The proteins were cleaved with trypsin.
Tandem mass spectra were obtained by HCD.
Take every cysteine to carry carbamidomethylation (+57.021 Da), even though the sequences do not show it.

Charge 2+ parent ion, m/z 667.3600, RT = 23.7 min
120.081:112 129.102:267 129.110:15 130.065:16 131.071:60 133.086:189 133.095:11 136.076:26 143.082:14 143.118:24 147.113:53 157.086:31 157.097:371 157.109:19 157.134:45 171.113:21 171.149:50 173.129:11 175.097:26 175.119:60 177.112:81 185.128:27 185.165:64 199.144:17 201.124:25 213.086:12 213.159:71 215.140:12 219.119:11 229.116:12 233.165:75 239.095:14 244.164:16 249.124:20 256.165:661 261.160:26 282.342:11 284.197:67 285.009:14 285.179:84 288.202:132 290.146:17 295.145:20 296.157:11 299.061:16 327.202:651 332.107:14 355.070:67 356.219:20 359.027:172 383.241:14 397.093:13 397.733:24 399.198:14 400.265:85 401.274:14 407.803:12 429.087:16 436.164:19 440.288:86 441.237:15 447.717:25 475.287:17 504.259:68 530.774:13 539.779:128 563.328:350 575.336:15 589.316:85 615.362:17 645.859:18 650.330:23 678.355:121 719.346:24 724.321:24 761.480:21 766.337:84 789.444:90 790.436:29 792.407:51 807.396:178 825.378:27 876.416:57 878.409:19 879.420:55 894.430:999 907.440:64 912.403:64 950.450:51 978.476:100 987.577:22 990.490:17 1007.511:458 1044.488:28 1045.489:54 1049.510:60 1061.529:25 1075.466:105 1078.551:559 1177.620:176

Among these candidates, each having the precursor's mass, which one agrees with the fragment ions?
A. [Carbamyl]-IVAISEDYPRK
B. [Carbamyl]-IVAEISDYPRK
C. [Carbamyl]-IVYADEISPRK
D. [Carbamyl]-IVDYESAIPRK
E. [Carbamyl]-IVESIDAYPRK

A, which is [Carbamyl]-IVAISEDYPRK. Matched b and y ions by option: 17 for A, 13 for B, 8 for C, 8 for D and 9 for E.

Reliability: near certain, 99%
Marked peaks: 894.43 y7; 256.17 b2; 327.20 b3; 1078.55 y9; 1007.51 y8; 157.10 b1; 563.33 y4; 129.10 a1; 807.40 y6; 1177.62 y10; 539.78 y9(2+); 678.36 y5; 440.29 b4; 400.27 y3; 589.32 y10(2+); 504.26 y8(2+); 284.20 internal VAI; 876.42 y7-H2O; 147.11 y1; 157.13 internal AI-CO; 185.13 internal AI; 136.08 imm. Y; 447.72 y7(2+); 1061.53 y9-NH3; 201.12 internal IS; 143.12 internal VA-CO; 171.11 internal VA; 990.49 y8-NH3; 332.11 internal SED; 383.24 y3-NH3; 530.77 y9-H2O(2+); 173.13 internal IS-CO